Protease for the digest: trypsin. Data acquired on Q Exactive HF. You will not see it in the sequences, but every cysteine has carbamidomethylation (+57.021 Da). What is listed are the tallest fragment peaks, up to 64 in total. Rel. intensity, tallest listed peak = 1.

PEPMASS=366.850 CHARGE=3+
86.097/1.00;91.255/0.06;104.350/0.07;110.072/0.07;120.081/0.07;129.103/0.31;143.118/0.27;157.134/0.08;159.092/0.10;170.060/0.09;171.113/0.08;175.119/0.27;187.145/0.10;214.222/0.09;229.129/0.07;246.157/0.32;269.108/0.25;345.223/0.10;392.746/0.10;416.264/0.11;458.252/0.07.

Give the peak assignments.
- imm L/I, 86.097
- imm H, 110.072
- int(GL-CO), 143.118
- int(GL), 171.113
- y1, 175.119
- y2-NH3, 229.129
- y2, 246.157
- b2, 269.108
- y3, 345.223
- y4, 416.264

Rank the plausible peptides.
MHEGLDAVAR 99%

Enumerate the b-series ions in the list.
b2.

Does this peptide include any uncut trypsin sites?
No missed sites.